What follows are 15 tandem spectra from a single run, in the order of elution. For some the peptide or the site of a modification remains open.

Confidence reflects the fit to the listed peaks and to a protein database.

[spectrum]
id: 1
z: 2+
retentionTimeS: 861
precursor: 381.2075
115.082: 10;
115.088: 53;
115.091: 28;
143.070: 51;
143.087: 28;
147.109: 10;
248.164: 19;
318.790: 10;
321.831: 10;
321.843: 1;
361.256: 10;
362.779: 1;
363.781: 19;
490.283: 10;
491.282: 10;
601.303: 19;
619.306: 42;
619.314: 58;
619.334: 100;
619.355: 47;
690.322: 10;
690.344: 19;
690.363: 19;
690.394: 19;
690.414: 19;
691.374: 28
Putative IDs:
1) AAEELTK: 98%
Share of listed intensity explained: 37% | Residues the ladder does not order: none
Annotated peaks: y5 619.334, a2 115.088, y2 248.164, y5-H2O 601.303, y6 690.363, y1 147.109, y3 361.256, y4 490.283

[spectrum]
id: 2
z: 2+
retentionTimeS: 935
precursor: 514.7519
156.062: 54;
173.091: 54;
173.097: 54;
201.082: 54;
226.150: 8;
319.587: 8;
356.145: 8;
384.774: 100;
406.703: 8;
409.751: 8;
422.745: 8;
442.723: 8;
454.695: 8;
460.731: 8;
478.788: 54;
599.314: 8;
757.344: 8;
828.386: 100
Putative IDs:
1) AEASAPEEPK: 50%
2) none of these: 50%
Annotated peaks: y8 828.386, a2 173.091, b2 201.082, int PEE 356.145, y5 599.314, y7 757.344

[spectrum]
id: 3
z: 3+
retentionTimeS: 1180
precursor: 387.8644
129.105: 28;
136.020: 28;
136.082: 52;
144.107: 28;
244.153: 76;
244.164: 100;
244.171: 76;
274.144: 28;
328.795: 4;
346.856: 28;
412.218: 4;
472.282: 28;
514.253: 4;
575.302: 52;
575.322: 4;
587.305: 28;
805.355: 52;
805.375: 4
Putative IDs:
1) KPEGYDDIPK: 99%
Share of listed intensity explained: 47% | Residues the ladder does not order: K1-G4, P9-K10
Annotated peaks: y2 244.164, b5 575.302, b7 805.355, y1-H2O 129.105, y4 472.282, y5 587.305, b4 412.218

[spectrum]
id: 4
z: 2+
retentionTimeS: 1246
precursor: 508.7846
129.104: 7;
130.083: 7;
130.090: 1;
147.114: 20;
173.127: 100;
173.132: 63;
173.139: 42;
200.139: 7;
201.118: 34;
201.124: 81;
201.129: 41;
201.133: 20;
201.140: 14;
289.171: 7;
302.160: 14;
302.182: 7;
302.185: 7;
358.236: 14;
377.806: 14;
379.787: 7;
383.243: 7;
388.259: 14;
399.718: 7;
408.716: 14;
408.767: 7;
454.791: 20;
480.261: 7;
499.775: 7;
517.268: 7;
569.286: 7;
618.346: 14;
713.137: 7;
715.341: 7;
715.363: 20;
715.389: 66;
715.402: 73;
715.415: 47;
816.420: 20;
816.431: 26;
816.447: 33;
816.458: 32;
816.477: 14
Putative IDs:
1) SLTPTEVAAK: 90%
Share of listed intensity explained: 39% | Residues the ladder does not order: S1-L2, T5-E6, V7-A9
Annotated peaks: a2 173.127, b2 201.124, y7 715.402, y8 816.447, y1 147.114, y4 388.259, y6 618.346, y1-H2O 129.104, y1-NH3 130.083, y2-H2O 200.139, y8-H2O²⁺ 399.718, prec-H2O²⁺ 499.775

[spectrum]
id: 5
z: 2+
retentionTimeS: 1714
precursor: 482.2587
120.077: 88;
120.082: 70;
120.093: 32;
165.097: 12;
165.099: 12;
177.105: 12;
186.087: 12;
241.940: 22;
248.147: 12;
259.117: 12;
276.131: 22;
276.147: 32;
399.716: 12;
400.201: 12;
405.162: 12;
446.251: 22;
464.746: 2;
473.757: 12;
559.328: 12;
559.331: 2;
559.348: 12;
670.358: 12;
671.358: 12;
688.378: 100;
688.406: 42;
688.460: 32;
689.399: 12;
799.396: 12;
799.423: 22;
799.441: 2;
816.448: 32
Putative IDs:
1) FQELGLEK: 90%
Share of listed intensity explained: 59% | Residues the ladder does not order: G5-L6, E7-K8
Annotated peaks: b6 688.378, F immonium 120.082, y2 276.147, y7 816.448, b2 276.131, y4 446.251, y7-NH3 799.423, a2 248.147, b2-NH3 259.117, y7-H2O²⁺ 399.716, y7-NH3²⁺ 400.201, b3 405.162, prec-NH3²⁺ 473.757, y5 559.348, b6-H2O 670.358, b6-NH3 671.358, b7-H2O 799.396

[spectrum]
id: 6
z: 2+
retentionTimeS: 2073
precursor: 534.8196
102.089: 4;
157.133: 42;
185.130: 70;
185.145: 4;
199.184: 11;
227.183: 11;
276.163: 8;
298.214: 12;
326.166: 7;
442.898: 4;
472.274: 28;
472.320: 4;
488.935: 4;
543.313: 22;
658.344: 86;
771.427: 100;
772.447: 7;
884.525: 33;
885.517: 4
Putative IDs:
1) ALLLDAPVEK: 99%
Share of listed intensity explained: 88% | Organism: Lolium multiflorum | Residues the ladder does not order: A1-L2, P7-V8, E9-K10
Annotated peaks: y7 771.427, y6 658.344, b2 185.130, a2 157.133, y8 884.525, y4 472.274, y5 543.313, b3 298.214, y2 276.163, y8 iso1 885.517

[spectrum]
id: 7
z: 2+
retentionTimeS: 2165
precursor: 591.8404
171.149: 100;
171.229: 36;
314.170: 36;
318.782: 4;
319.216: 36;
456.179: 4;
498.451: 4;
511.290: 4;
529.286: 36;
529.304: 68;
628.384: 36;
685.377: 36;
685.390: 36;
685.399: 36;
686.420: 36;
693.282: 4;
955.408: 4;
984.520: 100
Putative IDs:
1) VVDALGVPIDGK: 90%
Share of listed intensity explained: 62% | Organism: Lolium multiflorum | Residues the ladder does not order: A4-L5, P8-K12
Annotated peaks: a2 171.149, y10 984.520, y5 529.304, b3 314.170, y6 628.384, y7 685.390, y5-H2O 511.290

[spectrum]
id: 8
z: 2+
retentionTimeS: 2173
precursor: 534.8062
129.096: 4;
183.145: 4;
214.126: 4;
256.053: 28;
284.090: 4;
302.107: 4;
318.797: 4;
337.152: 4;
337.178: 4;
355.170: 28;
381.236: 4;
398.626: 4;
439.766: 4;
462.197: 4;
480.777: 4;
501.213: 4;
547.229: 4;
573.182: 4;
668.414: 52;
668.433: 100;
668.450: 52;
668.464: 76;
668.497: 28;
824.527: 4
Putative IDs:
1) EDGVPLVAIR: 90%
Share of listed intensity explained: 15% | Organism: Lolium multiflorum | Residues the ladder does not order: E1-D2, P5-R10
Annotated peaks: y6 668.450, b3-H2O 284.090, b3 302.107, y8 824.527

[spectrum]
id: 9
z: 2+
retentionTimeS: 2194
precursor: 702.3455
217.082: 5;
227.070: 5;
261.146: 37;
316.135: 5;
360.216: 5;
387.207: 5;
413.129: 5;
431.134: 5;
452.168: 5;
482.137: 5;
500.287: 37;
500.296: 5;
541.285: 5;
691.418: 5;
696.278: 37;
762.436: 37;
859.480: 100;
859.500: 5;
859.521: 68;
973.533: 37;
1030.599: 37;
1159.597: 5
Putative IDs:
1) DEEGNPAFAIVNK: 99%
Share of listed intensity explained: 49% | Residues the ladder does not order: D1-E2, F8-I10, N12-K13
Annotated peaks: y2 261.146, int PAFAI 500.287, y7 762.436, y9 973.533, y10 1030.599, a2 217.082, b2-H2O 227.070, y3 360.216, b4-H2O 413.129, b4 431.134, y6 691.418, y8 859.500, y11 1159.597

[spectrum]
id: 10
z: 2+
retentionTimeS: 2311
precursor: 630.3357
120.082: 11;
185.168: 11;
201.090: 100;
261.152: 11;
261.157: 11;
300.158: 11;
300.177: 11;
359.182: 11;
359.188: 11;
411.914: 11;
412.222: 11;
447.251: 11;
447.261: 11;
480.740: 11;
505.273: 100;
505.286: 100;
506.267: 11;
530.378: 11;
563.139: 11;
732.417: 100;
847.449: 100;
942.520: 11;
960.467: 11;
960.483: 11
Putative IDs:
1) EAVLDGGIPFNK: 99%
Share of listed intensity explained: 64% | Organism: Lolium multiflorum | Residues the ladder does not order: E1-A2, G6-I8, P9-F10, N11-K12
Annotated peaks: b2 201.090, y4 505.273, y7 732.417, y8 847.449, F immonium 120.082, y2 261.157, b3 300.158, y9-H2O 942.520, y9 960.483

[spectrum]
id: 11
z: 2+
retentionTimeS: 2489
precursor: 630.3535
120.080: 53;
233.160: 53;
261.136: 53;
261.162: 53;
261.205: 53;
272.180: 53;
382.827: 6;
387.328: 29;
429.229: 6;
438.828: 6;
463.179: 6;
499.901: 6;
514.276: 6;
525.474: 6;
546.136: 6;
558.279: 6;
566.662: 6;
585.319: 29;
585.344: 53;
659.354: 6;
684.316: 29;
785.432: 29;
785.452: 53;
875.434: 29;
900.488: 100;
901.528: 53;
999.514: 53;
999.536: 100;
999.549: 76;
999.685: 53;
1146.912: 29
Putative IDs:
1) IFVDTVAEIPR: 99%
Share of listed intensity explained: 48% | Residues the ladder does not order: I1-F2, T5-V6, A7-E8, P10-R11
Annotated peaks: y8 900.488, y9 999.549, F immonium 120.080, a2 233.160, b2 261.162, y2 272.180, y5 585.344, y7 785.452, b8 875.434, b5-H2O 558.279

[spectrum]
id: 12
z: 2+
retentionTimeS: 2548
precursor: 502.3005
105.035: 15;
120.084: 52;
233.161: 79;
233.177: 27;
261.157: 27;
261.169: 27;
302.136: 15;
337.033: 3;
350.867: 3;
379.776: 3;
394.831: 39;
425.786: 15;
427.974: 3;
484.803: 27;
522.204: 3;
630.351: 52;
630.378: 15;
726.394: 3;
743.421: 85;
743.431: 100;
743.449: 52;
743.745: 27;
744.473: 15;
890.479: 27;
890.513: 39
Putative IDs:
1) IFLENVIR: 85%
2) none of these: 15%
Share of listed intensity explained: 33% | Residues the ladder does not order: E4-R8
Annotated peaks: a2 233.161, y5 630.351, y6 743.449, y7 890.513, b2 261.157, y6-NH3 726.394

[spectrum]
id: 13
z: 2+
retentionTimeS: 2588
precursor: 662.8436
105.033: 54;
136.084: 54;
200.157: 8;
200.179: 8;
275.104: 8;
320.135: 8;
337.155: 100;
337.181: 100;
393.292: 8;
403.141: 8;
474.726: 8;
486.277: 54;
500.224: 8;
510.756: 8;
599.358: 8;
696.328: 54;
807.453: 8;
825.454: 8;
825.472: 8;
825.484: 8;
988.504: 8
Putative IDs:
1) (pyro)-QPQYEPLPIEK: 90%
Share of listed intensity explained: 38% | Organism: Lolium multiflorum | Residues the ladder does not order: Q1-Q3, E5-P6, P8-K11
Annotated peaks: b3 337.155, y4 486.277, b3-NH3 320.135, b4 500.224, y5 599.358, y7-H2O 807.453, y7 825.472, y8 988.504

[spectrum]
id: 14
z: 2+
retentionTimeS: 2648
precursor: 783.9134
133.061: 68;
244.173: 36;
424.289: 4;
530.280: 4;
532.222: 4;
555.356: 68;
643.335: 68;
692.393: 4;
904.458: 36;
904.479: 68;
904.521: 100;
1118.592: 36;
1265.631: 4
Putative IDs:
1) (ac)-ATSFTLPDHPTLPK: 90%
Share of listed intensity explained: 44% | Organism: Lolium multiflorum | Residues the ladder does not order: A1-S3, T5-L6, P7-D8, P10-L12, P13-K14
Annotated peaks: y5 555.356, y8 904.479, y2 244.173, y10 1118.592, b5-H2O 532.222, y6 692.393, y11 1265.631

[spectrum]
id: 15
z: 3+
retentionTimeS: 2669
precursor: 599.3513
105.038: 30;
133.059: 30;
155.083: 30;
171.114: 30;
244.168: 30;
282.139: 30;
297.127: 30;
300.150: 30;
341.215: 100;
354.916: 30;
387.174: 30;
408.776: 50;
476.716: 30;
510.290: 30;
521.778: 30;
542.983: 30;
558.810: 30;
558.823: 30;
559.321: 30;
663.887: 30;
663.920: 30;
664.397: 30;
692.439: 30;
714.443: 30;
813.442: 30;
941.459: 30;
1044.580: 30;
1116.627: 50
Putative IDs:
1) LGPTTPLPDLVTIHPPK: 90%
Share of listed intensity explained: 47% | Organism: Lolium multiflorum | Residues the ladder does not order: L1-G2, P3-T5, P6-L7, D9-H14, P16-K17
Annotated peaks: y3 341.215, y10 1116.627, b2 171.114, y2 244.168, int PTT-H2O 282.139, int PTT 300.150, y9²⁺ 510.290, y10²⁺ 558.823, y10²⁺ iso1 559.321, y12²⁺ 663.887, y12²⁺ iso1 664.397, y15²⁺ 813.442

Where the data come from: The biological material was derived from Lolium multiflorum. The sample: material: root. The peptides come from proteins digested with trypsin. Spectra were acquired on TripleTOF 6600.